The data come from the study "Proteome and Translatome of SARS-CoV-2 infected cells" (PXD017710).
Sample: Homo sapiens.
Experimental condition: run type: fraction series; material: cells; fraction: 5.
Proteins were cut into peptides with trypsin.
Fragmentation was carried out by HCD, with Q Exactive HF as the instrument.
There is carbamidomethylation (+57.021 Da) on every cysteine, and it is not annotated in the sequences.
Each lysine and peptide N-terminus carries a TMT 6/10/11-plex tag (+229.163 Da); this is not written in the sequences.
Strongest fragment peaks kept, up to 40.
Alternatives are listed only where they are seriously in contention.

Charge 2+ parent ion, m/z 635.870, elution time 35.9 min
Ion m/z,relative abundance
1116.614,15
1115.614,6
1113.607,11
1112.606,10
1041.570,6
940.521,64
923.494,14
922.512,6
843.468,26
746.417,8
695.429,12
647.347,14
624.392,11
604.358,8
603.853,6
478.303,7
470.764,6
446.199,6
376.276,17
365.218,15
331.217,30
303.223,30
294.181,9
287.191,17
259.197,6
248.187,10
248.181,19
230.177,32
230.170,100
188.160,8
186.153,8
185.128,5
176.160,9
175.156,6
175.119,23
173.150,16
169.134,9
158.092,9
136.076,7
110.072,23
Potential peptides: {"TPPVALNSSR": "confident"}
PTMs: only the fixed ones
Formula: C52[13C]4H96N15[15N]O17
Monoisotopic mass: 1269.7244 Da
Intensity explained: 61%
Organism: Homo sapiens
Observed mass: 1269.725 Da
Residues whose order the peaks leave open: L6-S9
Peak labels:
158.092 y1-NH3
175.119 y1
185.128 internal-AL
230.170 intact tag
294.181 internal-PPV
303.223 a1
331.217 b1
365.218 internal-PPVA
446.199 y4-NH3
470.764 y9 2+
478.303 internal-PPVAL
624.392 b4
647.347 y6
695.429 b5
746.417 y7
843.468 y8
922.512 y9-H2O
923.494 y9-NH3
940.521 y9